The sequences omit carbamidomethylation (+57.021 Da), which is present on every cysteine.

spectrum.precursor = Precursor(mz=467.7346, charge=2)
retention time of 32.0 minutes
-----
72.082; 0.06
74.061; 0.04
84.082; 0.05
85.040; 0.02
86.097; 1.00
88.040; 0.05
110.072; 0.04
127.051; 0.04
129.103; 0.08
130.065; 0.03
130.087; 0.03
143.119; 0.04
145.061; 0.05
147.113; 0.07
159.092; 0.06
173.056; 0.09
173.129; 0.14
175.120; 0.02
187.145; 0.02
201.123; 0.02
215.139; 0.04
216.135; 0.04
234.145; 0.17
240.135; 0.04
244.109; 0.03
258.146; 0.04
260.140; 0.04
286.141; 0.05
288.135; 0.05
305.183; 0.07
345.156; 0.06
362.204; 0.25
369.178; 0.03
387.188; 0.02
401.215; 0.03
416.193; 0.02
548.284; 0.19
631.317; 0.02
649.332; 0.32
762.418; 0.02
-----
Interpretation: DGLTWGASK
Match confidence: firm
Other candidates: none in contention
Calculated mass: 933.4556 Da
Error: -1.0 ppm
Intensity explained: 87%
Fragment assignments:
m/z 74.061: T immonium
m/z 84.082: K-NH3 immonium
m/z 86.097: L/I immonium
m/z 88.040: a1
m/z 129.103: y1-H2O
m/z 130.087: y1-NH3
m/z 145.061: a2
m/z 147.113: y1
m/z 159.092: W immonium
m/z 173.056: b2
m/z 187.145: int LT-CO
m/z 215.139: int LT
m/z 216.135: y2-H2O
m/z 234.145: y2
m/z 244.109: int WG
m/z 258.146: a3
m/z 260.140: int TW-CO
m/z 286.141: b3
m/z 288.135: int TW
m/z 305.183: y3
m/z 345.156: int TWG
m/z 362.204: y4
m/z 369.178: b4-H2O
m/z 387.188: b4
m/z 401.215: y8-H2O++
m/z 416.193: int TWGA
m/z 548.284: y5
m/z 631.317: y6-H2O
m/z 649.332: y6
m/z 762.418: y7

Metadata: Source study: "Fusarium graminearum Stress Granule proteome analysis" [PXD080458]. Sampled organism(s): Fusarium graminearum. Sample conditions: extract: stress granule-enriched fraction. Enzymatic digestion was performed using trypsin. Spectra from Q Exactive.